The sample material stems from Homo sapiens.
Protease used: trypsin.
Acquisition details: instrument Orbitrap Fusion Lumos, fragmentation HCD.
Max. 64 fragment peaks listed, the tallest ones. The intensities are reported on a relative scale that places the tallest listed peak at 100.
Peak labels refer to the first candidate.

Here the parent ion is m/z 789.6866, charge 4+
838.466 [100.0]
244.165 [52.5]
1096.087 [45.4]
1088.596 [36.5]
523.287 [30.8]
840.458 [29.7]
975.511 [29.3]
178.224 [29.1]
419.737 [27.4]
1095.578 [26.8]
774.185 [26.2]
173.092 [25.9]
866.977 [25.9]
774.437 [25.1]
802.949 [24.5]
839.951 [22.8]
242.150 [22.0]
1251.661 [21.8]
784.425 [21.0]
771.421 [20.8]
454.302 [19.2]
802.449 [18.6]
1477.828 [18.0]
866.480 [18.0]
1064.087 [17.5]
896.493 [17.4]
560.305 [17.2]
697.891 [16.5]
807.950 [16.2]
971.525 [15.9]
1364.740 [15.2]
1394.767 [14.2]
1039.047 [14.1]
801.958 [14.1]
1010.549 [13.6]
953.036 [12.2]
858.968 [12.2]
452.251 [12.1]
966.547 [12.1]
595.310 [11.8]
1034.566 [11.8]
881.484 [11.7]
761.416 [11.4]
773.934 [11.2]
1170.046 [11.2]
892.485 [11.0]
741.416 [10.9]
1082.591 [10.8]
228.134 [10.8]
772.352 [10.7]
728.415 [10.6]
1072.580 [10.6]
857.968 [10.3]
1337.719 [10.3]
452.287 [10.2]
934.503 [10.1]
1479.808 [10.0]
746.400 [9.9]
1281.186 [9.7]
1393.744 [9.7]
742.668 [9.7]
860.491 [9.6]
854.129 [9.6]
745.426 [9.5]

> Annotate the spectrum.
y_2 +PK 244.165, y_4 +PL 454.302, y_7 +GET 741.416, y_8 +P 838.466, y_8^2 419.737, y_13 1394.767, y_13^2 697.891, y_14^2 +F 771.421, y_15^2 +H 839.951, y_15^3 560.305, y_16^2 +L 896.493, y_17^2 +L 953.036, y_18^2 +Y 1034.566, y_24^2 1393.744, b_6 761.416, b_7 +V 860.491, b_8 +D 975.511, b_9 +L 1088.596, b_10 +Y 1251.661, b_11 +L 1364.740, b_12 +L 1477.828, b_13^2 +H 807.950, b_14^2 +F 881.484, b_17^2 +PM[Oxidation]A 1039.047, b_18^2 +L 1095.578, b_25^3 971.525, y_19-NH3^2 1082.591, internal LQ 242.150, internal PGETPL 595.310, y_15^2 iso1 840.458, b_18^2 iso1 1096.087

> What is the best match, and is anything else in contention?
KLQLDYVDLYLLHFPM[Oxidation]ALKPGETPLPK
Probability: 99%
Other possibilities: n/a

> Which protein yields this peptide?
Aldo-keto reductase family 1 member C4 (AKR1C4, P17516), residues 105 to 131.

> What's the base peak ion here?
The signal at m/z 838.466 is annotated y_8: the last 8 residues (PGETPLPK), charge 1+.

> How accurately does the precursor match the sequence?
Calculated m/z: 789.6858; error: +1.0 ppm.